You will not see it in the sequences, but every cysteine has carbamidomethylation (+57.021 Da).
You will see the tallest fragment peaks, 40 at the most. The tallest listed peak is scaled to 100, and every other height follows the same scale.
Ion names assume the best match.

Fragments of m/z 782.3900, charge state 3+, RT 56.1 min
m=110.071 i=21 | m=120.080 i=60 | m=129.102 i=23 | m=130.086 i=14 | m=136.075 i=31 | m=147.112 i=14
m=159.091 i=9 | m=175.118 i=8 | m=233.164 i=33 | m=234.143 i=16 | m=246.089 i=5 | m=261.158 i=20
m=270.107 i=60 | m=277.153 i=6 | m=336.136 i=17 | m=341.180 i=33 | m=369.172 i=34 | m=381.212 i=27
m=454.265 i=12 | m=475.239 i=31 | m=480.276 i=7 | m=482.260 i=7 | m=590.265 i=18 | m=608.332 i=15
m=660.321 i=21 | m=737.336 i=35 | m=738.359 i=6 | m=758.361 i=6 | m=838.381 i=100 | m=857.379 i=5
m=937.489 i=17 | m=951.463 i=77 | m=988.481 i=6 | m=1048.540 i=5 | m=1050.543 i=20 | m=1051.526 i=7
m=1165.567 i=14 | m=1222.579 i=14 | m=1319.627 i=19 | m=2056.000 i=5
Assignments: 120.080 immonium F, 159.091 immonium W, 175.118 y1, 246.089 MN internal, 270.107 PGD internal, 369.172 y5 2+, 475.239 y3, 482.260 PGDVI internal, 590.265 y4, 660.321 y11 2+, 737.336 y5, 838.381 y6, 951.463 y7, 1050.543 y8, 1165.567 y9, 1222.579 y10, 1319.627 y11
Rank 1: [Acetyl]-SKFTFKMNPGDVITFDNWR [strong]
Calculated monoisotopic mass: 2344.1310 Da | Matched intensity: 60% | Bonds covered: 10 of 18 | Species: Homo sapiens | Order taken from the database: S1-N8, N17-W18

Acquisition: The specimen is from Homo sapiens. Fragmentation was done with HCD.